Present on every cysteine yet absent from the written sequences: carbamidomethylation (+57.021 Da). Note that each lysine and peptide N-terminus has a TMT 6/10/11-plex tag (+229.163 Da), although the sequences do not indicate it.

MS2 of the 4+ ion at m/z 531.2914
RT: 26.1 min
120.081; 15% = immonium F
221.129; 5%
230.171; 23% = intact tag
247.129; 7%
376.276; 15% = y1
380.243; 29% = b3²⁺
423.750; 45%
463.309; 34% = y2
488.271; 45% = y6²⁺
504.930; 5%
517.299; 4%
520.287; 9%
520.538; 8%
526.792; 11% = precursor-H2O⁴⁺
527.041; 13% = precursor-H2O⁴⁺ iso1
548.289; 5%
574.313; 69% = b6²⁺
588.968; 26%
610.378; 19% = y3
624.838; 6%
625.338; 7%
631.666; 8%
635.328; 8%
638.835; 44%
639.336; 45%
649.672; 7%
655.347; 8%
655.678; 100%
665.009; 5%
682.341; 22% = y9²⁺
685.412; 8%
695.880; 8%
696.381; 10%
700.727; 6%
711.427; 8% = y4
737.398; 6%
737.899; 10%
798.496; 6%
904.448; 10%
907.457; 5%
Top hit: KGDSWDELTFSK with a sodium ion in place of a proton (+21.982 Da) (unlocalised)
Estimated confidence: probable, 90%
Species: Chlamydomonas reinhardtii
Measured neutral mass: 2121.136 Da

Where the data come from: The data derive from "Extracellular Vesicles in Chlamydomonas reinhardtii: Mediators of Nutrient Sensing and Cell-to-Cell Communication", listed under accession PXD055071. The sample was sourced from Chlamydomonas reinhardtii. The sample: material: extracellular vesicles from culture medium. Proteolytic enzyme: trypsin. The fragmentation method was HCD, and the measurements were made on Orbitrap Fusion.